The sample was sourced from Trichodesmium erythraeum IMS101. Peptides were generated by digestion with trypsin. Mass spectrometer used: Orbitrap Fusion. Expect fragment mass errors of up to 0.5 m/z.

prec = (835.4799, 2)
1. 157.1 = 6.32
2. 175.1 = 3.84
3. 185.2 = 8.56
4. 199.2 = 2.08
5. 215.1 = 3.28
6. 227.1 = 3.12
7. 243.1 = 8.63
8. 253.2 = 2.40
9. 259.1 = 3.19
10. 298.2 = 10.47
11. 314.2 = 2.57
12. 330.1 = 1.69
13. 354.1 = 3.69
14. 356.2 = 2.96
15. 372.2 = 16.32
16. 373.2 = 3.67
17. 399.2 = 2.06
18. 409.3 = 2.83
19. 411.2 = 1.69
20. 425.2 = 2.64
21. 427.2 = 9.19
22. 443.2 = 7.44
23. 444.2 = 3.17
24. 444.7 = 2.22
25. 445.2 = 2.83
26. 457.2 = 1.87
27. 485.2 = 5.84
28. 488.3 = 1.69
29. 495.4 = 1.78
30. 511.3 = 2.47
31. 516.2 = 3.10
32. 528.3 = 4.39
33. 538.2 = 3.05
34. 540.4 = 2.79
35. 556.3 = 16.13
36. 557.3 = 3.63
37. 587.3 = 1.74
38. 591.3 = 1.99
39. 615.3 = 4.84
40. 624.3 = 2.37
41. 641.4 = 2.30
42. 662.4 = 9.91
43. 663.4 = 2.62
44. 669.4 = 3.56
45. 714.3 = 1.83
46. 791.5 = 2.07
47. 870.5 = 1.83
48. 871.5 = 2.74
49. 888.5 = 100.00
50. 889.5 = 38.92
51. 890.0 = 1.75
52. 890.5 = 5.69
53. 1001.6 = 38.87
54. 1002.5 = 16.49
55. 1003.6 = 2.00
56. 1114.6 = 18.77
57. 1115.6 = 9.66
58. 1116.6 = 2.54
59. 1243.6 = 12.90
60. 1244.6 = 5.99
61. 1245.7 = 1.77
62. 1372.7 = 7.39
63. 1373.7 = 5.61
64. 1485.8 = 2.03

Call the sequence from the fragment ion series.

Precursor neutral mass is 1668.945 Da (m/z 835.4799, charge state 2+).

y series, reading in from the C-terminus, initial value water plus a proton (19.018):
y1 175.1: +156.1 = R
y3 373.2: +198.1 = perhaps P + T, or V + V (order unknown)
y5 591.3: +218.1 = perhaps A + F, or A + M(+15.99), or M + S (order unknown)
y6 662.4: +71.1 = A
y7 791.5: +129.1 = E
y8 888.5: +97.0 = P
y9 1001.6: +113.1 = L/I
y10 1114.6: +113.0 = L/I
y11 1243.6: +129.0 = E
y12 1372.7: +129.1 = E
y13 1485.8: +113.1 = L/I
Gap between the last y ion and the whole peptide (MH+): 184.2 = perhaps A + L/I, or P + S (order unknown)

Reading from the N-terminal end, the b series starts at a proton (1.007):
b2 185.2: +184.2 = perhaps A + L/I, or P + S (order unknown)
b3 298.2: +113.0 = L/I
b4 427.2: +129.0 = E
b5 556.3: +129.1 = E
b6 669.4: +113.1 = L/I

What the steps support is [184.2 Da]LEELLPEA[218.1 Da][198.1 Da]R; they leave the rest open. L is written for L/I.

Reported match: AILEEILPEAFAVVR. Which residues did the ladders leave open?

184.2: AI, 184.121 by calculation
218.1: FA, 218.106 by calculation
198.1: VV, 198.137 by calculation
Calculated mass 1668.945 Da; observed 1668.945 Da.

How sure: 0.99
Peaks accounted for: y1+ (175.1) | y3+ (373.2) | y5+ (591.3) | y6+ (662.4) | y7+ (791.5) | y8+ (888.5) | y8++ (444.7) | y9+ (1001.6) | y10+ (1114.6) | y11+ (1243.6) | y12+ (1372.7) | y13+ (1485.8) | b2+ (185.2) | b3+ (298.2) | b4+ (427.2) | b5+ (556.3) | b6+ (669.4) | y3-NH3+ (356.2) | y8-H2O+ (870.5) | y8-NH3+ (871.5) | b4-H2O+ (409.3) | b5-H2O+ (538.2) | a4+ (399.2) | a5+ (528.3) | a6+ (641.4) | b5+ isotope (557.3) | y6+ isotope (663.4) | y8+ isotope (889.5) | y9+ isotope (1002.5) | y10+ isotope (1115.6) | y11+ isotope (1244.6) | y12+ isotope (1373.7)